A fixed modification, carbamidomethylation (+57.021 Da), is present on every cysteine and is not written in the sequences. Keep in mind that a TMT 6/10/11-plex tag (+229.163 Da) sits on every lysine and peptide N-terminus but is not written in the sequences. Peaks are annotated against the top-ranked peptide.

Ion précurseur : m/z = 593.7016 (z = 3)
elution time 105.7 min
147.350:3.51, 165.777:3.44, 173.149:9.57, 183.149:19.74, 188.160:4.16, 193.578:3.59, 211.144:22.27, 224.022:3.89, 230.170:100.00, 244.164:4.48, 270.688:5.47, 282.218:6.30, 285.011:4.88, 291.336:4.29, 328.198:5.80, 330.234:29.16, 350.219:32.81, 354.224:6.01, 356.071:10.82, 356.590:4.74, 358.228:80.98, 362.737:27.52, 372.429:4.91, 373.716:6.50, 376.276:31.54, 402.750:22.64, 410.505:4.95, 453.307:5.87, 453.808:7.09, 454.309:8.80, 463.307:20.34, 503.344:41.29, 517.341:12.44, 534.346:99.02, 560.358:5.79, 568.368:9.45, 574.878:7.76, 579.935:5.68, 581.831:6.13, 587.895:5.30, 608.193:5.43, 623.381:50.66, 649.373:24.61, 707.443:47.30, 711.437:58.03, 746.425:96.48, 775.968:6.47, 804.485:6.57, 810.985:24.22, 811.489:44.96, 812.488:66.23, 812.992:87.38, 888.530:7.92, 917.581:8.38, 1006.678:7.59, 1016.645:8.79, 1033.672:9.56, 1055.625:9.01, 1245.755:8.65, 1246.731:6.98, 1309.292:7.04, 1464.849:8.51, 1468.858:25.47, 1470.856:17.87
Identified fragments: y1 376.276, y2 463.307, y3 534.346, y4 649.373, y5 746.425, y5++ 373.716, y8 1055.625, y11++ 711.437, b1 358.228, b3 568.368, b4++ 362.737, b7 1033.672, b7++ 517.341, b9 1245.755, b9++ 623.381, b4-NH3 707.443, b4-NH3++ 354.224, b5-NH3++ 402.750, b6-NH3 917.581, b7-NH3 1016.645, a1 330.234, PL-CO internal 183.149, PL internal 211.144, intact tag 230.170
Putative peptide: QPLRPLVPDASK (prob. 99%)
Molecular formula: C75[13C]8H141N19[15N]2O21
Theoretical neutral mass: 1778.0820 Da

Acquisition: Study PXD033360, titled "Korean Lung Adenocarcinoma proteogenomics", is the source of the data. Sample origin: Homo sapiens. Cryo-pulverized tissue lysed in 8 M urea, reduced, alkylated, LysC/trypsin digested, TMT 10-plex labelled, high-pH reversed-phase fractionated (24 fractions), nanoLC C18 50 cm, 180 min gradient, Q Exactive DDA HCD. The sample: material: lung tissue; clinical group: never-smoker lung adenocarcinoma without EGFR or ALK alteration; extract: tryptic peptides, high-pH reversed-phase fraction, global proteome; fraction: 12. Digest: trypsin. Spectra were recorded on Q Exactive using HCD fragmentation.